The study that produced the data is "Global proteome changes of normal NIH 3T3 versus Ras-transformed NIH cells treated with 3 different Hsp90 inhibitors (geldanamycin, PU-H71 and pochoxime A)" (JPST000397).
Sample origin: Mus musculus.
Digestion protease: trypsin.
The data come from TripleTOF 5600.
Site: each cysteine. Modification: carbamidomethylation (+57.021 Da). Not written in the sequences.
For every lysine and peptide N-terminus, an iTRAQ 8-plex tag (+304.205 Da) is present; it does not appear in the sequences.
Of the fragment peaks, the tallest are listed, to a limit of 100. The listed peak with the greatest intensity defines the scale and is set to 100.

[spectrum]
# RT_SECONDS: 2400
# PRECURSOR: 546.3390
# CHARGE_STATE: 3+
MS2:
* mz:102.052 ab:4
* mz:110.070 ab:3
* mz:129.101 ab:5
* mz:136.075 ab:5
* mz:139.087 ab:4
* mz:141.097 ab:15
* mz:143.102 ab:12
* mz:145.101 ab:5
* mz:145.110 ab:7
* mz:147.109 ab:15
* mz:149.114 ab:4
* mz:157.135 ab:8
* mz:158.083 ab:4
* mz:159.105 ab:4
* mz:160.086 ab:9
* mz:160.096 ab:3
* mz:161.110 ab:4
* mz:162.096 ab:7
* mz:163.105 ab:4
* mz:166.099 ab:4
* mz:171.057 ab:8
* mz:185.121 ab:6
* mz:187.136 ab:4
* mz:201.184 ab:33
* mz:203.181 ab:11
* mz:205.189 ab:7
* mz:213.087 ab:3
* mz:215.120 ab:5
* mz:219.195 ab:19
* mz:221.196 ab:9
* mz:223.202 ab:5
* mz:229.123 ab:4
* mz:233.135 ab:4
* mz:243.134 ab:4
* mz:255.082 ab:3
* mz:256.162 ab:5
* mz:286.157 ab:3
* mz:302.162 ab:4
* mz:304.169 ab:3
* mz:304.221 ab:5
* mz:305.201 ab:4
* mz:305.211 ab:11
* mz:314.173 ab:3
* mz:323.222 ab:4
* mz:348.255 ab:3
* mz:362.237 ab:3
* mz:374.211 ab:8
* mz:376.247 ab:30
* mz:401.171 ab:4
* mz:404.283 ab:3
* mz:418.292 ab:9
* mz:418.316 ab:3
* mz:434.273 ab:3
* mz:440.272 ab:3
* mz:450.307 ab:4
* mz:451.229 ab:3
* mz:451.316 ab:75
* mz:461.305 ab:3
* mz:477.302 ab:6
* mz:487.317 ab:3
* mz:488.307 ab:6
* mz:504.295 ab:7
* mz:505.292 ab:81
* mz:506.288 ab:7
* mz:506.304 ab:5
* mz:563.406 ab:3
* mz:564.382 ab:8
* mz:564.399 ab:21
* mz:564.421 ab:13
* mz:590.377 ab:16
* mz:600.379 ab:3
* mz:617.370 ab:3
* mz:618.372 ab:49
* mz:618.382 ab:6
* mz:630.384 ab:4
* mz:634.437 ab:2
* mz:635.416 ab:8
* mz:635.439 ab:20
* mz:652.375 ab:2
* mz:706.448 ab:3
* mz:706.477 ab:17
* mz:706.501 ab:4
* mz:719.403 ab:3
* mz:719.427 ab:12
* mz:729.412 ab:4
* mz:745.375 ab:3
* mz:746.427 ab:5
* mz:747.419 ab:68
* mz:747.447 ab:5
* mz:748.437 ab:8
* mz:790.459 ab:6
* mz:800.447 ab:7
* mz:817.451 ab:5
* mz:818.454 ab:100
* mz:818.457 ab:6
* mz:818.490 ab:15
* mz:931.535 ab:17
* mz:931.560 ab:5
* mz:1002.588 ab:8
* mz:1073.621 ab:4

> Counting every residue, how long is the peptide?
10 residues.

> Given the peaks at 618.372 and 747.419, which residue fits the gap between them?
The gap amounts to 129.047; the matching residue is glutamate (E) at residue mass 129.043.

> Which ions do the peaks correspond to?
451.316 -> y1+, 564.399 -> y2+, 635.439 -> y3+, 706.477 -> y4+, 376.247 -> b1+, 505.292 -> b2+, 618.372 -> b3+, 747.419 -> b4+, 818.457 -> b5+, 931.535 -> b6+, 1002.588 -> b7+, 1073.621 -> b8+, 729.412 -> b4-H2O+, 800.447 -> b5-H2O+, 348.255 -> a1+, 477.302 -> a2+, 590.377 -> a3+, 719.427 -> a4+, 790.459 -> a5+, 243.134 -> int(EI), 314.173 -> int(IEA), 305.211 -> tag ion

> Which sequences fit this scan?
AEIEALAALK 0.99

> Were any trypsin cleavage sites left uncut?
Zero.